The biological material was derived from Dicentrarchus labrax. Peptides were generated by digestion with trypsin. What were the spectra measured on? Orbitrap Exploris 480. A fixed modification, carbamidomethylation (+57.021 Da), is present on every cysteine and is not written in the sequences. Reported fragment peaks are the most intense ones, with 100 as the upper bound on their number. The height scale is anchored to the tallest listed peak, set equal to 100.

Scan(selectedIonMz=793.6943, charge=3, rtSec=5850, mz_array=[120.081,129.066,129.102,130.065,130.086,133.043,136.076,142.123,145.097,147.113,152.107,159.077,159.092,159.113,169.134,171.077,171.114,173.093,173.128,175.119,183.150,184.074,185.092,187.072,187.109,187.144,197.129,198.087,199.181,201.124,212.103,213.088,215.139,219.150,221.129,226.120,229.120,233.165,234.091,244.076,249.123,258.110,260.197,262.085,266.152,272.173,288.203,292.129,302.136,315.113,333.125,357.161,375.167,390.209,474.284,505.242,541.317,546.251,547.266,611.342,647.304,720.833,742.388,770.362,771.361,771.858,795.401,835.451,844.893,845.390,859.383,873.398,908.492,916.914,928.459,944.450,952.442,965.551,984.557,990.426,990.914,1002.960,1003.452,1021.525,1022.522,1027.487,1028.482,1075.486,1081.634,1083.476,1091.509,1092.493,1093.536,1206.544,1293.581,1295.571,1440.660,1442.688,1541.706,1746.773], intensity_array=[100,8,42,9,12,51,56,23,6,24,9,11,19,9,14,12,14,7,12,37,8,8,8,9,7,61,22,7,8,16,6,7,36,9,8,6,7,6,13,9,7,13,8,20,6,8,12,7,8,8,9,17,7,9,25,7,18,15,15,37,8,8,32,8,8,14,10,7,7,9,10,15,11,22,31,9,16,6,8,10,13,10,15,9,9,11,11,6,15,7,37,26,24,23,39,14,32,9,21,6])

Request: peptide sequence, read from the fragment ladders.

The precursor, m/z 793.6943 with charge state 3+, has neutral mass 2378.061 Da.

Stepping through the y ions from the C-terminus, beginning from water plus a proton (19.018):
y1 175.119: +156.101 = R
y2 288.203: +113.084 = L/I
y3 474.284: +186.081 = W
y4 611.342: +137.058 = H
y5 742.388: +131.046 = M
y6 928.459: +186.071 = W
y7 1091.509: +163.050 = Y
y8 1206.544: +115.035 = D
y9 1293.581: +87.037 = S
y10 1440.660: +147.079 = F
y11 1541.706: +101.046 = T
Between the last y ion and the whole peptide (MH+): 837.36 = unidentified residues

From a start of one proton (1.007), the b ions read from the N-terminal end:
b2 215.139: +214.132 = a gap (could be L/I + T, in either order)
b3 375.167: +160.028 = C(+57.02)

Across the two ladders, b 375.167 to the complement of y 1541.706: 463.20 = unidentified residues

Reading, N- to C-terminus: <gap 214.132>C<gap 463.20>TFSDYWMHWLR (unresolved stretches are given as masses). Mass does not tell L from I, so L stands for either.

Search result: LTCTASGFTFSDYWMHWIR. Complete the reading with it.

- LT: calculated 214.132, observed 214.132
- TASGF: calculated 463.207, observed 463.20
Peptide mass: 2378.061 Da (calculated).

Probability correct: 99%
Explained peaks:
120.081 → imm. F
133.043 → imm. C(cam)
136.076 → imm. Y
145.097 → int(TA-CO)
159.077 → int(AS)
159.092 → imm. W
173.093 → int(TA)
175.119 → y1
187.144 → a2
197.129 → b2-H2O
215.139 → b2
221.129 → int(FT-CO)
234.091 → int(TC-CO)
244.076 → int(TC-H2O)
249.123 → int(FT)
262.085 → int(TC)
288.203 → y2
292.129 → int(SGF)
315.113 → int(CTA-H2O)
333.125 → int(CTA)
357.161 → b3-H2O
375.167 → b3
474.284 → y3
611.342 → y4
647.304 → y9 2+
720.833 → y10 2+
742.388 → y5
771.361 → y11 2+
771.858 → y11 2+ M+1
844.893 → y12 2+
845.390 → y12 2+ M+1
873.398 → y13 2+
916.914 → y14 2+
928.459 → y6
952.442 → y15 2+
1002.960 → y16 2+
1091.509 → y7
1206.544 → y8
1293.581 → y9
1440.660 → y10
1541.706 → y11